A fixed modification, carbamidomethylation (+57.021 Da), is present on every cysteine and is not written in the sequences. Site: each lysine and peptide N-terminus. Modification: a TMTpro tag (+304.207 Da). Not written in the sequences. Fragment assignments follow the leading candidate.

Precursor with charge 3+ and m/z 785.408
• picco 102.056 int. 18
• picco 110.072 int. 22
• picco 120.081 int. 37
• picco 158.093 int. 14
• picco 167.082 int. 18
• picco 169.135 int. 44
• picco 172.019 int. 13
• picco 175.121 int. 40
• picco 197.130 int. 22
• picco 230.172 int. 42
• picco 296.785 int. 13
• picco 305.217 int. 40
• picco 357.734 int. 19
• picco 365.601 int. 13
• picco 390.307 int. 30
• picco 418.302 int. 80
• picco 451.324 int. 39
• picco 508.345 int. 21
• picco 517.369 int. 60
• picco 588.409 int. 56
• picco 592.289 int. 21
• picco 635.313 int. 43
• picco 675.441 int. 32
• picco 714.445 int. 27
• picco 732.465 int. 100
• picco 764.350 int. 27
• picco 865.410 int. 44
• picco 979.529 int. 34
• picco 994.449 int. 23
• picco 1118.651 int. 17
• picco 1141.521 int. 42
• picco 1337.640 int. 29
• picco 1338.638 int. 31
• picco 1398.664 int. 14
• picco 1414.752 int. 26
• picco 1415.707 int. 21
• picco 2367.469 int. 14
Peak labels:
* 102.056 = imm E
* 120.081 = imm F
* 158.093 = y1-NH3
* 169.135 = int PV-CO
* 175.121 = y1
* 197.130 = int PV
* 305.217 = whole tag
* 390.307 = a1
* 418.302 = b1
* 517.369 = b2
* 588.409 = b3
* 635.313 = y7
* 675.441 = b4
* 714.445 = b5-H2O
* 732.465 = b5
* 764.350 = y8
* 865.410 = y9
* 994.449 = y10
* 1141.521 = y11
* 1337.640 = y13
* 1338.638 = y13 13C
Peptide: LVASGPSTPVFETEGSAGTSR, probable, 90%
PTMs: only the fixed ones
Elemental formula: C95[13C]7H165N25[15N]2O36
Share of listed intensity explained: 71%
Backbone bonds with an ion: 12 of 20
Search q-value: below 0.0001
Species: Mus musculus
Order taken from the database: P6-T8, P9-V10, G15-S20

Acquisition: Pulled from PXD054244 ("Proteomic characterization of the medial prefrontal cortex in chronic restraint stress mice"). Sample organism: Mus musculus. Sample conditions: material: medial prefrontal cortex. Proteolytic enzyme: trypsin. The spectra were recorded on Orbitrap Fusion Lumos.